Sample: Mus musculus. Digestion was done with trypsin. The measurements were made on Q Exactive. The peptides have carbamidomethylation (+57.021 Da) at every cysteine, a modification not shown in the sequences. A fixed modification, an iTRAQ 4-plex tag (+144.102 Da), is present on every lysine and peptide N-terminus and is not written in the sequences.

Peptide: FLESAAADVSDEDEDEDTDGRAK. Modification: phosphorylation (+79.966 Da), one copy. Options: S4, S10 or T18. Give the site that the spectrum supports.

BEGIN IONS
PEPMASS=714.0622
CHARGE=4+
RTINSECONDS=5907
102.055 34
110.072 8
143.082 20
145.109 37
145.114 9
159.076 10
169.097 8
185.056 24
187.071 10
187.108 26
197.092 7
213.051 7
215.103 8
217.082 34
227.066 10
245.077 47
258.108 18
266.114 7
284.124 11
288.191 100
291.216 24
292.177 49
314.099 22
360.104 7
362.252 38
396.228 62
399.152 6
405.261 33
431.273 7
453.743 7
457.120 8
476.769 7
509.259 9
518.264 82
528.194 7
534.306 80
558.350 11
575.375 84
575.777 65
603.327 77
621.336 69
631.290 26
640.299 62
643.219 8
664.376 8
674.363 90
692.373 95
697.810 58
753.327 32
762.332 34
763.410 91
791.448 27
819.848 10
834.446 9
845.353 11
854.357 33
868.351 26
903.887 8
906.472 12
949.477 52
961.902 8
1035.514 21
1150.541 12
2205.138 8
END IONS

The ion evidence from b4 at 621.336, b5 at 692.373 and b6 at 763.410 matches a modified S10 and not a modification on S4. The assignment to S10 agrees with y6++ at 396.228, y8++ at 518.264 and y9++ at 575.777, while the assignment to T18 does not. The site is S10, and the peptide is written FLESAAADVS[Phospho]DEDEDEDTDGRAK.

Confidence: 99%
Peaks accounted for:
291.216 y1 +K
362.252 y2 +A
575.375 y4 +GR
288.191 y4++
791.448 y6 +TD
396.228 y6++
906.472 y7 +D
453.743 y7++
1035.514 y8 +E
518.264 y8++
1150.541 y9 +D
575.777 y9++
640.299 y10++ +E
697.810 y11++ +D
762.332 y12++ +E
819.848 y13++ +D
292.177 b1 +F
405.261 b2 +L
534.306 b3 +E
621.336 b4 +S
692.373 b5 +A
763.410 b6 +A
834.446 b7 +A
949.477 b8 +D
558.350 y4-NH3
509.259 y8-H2O++
631.290 y10-H2O++
753.327 y12-H2O++
854.357 y14-H3PO4++
903.887 y15-H3PO4++
603.327 b4-H2O
674.363 b5-H2O
664.376 a5
143.082 internal AA
159.076 internal SA
187.071 internal AD
187.108 internal DV-CO
215.103 internal DV
217.082 internal ES
227.066 internal DE-H2O
245.077 internal DE
258.108 internal AAD
360.104 internal DED
102.055 imm(E)
145.109 tag ion